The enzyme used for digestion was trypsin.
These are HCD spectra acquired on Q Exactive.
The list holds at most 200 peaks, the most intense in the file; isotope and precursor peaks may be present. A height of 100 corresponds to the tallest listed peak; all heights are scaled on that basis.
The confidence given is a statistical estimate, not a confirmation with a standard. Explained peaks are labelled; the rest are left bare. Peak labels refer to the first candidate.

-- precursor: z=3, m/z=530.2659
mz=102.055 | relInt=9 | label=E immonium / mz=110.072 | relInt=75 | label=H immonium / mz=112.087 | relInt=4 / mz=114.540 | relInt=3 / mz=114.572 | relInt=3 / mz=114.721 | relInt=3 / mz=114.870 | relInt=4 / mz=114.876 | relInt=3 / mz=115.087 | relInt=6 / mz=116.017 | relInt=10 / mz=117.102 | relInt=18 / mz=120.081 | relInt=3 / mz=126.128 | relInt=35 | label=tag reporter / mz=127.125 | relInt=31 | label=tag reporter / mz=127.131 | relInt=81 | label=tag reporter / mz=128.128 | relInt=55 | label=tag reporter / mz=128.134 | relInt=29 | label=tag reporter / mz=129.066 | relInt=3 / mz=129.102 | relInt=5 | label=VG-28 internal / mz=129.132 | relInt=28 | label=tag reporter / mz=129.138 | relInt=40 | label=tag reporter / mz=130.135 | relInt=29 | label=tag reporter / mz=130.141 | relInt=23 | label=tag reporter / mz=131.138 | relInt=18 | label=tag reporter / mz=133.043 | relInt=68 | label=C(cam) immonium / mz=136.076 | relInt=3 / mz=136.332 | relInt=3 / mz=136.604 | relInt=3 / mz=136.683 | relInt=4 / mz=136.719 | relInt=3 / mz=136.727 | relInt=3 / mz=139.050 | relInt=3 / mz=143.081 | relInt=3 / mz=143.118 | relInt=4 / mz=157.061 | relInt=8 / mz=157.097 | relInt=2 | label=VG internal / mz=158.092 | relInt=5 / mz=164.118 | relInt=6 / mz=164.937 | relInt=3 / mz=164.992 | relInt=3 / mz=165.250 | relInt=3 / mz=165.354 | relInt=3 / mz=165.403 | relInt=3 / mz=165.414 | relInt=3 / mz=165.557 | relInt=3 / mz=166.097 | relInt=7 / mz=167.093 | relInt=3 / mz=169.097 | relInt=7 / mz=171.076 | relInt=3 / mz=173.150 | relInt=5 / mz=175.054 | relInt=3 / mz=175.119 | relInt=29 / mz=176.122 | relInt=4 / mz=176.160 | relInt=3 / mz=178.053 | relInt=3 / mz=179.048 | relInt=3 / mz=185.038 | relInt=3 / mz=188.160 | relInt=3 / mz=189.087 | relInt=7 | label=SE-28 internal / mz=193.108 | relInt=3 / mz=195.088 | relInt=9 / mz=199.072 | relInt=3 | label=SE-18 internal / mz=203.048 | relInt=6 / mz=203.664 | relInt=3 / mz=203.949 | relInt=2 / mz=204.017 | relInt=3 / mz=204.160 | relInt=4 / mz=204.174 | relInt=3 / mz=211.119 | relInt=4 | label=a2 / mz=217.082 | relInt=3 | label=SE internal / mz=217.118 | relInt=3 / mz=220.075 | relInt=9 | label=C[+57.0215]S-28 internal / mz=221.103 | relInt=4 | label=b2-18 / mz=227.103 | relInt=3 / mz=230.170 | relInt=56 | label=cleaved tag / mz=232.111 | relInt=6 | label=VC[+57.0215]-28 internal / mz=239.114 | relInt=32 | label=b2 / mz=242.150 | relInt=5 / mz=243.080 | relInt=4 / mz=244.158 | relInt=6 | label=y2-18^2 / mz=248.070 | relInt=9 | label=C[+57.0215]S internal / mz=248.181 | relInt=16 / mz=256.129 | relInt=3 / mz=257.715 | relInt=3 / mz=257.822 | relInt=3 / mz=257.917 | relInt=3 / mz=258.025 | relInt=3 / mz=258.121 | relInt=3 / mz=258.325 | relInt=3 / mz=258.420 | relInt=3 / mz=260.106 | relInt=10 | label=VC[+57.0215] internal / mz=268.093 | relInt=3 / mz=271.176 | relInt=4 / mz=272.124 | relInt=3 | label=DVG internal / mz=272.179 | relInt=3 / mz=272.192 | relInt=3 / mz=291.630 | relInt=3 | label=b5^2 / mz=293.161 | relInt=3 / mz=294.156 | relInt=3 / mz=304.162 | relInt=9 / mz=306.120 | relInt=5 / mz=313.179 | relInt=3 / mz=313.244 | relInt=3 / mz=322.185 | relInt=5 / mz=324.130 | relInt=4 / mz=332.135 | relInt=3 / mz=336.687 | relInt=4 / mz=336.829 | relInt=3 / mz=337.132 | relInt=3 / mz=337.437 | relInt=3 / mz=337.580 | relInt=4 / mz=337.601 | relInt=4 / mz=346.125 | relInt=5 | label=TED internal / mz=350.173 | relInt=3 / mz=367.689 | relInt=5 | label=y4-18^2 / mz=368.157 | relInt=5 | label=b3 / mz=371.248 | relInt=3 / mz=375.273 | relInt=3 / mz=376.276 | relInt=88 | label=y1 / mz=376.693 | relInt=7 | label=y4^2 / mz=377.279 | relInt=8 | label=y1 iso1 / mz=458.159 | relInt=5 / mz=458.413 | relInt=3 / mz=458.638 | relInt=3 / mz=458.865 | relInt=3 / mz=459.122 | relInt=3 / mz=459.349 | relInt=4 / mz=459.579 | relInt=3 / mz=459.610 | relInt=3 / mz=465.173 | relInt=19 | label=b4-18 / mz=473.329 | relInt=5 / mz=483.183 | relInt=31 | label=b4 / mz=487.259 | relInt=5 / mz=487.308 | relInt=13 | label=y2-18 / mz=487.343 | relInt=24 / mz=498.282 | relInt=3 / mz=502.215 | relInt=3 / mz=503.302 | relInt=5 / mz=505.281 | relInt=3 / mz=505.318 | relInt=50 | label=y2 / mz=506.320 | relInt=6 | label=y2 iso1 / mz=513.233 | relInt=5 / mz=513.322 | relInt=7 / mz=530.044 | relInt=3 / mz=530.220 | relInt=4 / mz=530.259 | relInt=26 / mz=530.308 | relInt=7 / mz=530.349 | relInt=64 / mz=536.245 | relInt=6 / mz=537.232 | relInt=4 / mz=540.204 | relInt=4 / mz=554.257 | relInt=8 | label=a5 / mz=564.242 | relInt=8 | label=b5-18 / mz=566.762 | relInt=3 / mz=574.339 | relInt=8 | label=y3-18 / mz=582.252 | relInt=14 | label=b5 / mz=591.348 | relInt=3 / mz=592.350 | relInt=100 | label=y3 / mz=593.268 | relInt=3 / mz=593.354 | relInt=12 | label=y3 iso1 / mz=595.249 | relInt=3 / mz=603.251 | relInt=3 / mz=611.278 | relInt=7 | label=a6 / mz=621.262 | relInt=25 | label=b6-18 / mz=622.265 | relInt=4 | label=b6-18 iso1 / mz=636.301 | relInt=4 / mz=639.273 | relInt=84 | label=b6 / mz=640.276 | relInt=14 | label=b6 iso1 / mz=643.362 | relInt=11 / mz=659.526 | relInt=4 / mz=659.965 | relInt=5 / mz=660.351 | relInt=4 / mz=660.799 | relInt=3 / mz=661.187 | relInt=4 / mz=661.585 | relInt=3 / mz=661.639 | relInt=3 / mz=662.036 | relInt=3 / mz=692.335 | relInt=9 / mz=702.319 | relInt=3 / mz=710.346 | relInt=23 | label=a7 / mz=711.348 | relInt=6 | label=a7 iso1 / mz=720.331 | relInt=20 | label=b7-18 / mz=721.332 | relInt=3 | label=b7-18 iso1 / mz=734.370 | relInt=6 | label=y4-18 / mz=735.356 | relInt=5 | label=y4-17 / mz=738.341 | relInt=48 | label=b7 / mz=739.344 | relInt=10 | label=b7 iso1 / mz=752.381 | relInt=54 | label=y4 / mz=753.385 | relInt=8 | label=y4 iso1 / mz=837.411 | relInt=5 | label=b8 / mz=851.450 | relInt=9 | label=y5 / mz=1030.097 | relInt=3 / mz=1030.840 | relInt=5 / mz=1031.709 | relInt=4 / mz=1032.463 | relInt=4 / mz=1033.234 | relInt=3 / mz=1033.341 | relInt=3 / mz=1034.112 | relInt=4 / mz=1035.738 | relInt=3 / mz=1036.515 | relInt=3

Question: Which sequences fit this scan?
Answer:
#1 HTEDVGVVC[+57.0215]SEK[+229.1629]	0.99

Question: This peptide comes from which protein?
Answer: Lysyl oxidase homolog 2 (Loxl2, P58022), residues 153 to 164.